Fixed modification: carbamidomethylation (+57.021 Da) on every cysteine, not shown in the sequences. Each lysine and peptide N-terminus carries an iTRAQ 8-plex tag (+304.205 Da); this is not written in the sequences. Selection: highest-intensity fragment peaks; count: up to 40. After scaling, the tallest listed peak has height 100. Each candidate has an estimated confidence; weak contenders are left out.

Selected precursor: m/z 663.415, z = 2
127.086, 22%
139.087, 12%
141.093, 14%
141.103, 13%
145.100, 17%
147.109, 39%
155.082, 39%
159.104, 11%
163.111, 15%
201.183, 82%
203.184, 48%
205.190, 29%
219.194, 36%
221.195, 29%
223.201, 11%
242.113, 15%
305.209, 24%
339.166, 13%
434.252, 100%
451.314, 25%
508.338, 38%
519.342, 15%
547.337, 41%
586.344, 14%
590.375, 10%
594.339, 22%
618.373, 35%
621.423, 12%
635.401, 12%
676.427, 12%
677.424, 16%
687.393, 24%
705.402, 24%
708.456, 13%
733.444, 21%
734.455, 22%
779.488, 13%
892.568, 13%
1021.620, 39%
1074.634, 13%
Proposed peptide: ELASLGK
Probability correct: 99%
Close rivals: none
Monoisotopic mass: 1324.8176 Da; Share of listed intensity explained: 39%; Bonds covered: 6 of 6; Protein's organism: Capra hircus; Residues whose order the peaks leave open: none
Peak assignments: 434.252: b1; 547.337: b2; 508.338: y2; 618.373: b3; 451.314: y1; 687.393: b4-H2O; 305.209: whole tag; 705.402: b4; 519.342: a2; 708.456: y4; 892.568: y6; 779.488: y5; 621.423: y3; 590.375: a3

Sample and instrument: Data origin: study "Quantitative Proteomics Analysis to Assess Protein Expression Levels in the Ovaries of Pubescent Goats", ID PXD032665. The sample was taken from Capra hircus. Experimental condition: strain: Anhui white goat; material: ovary; itraq mix: prepubertal and pubertal ovaries. Protease used: trypsin. Instrument = Q Exactive HF.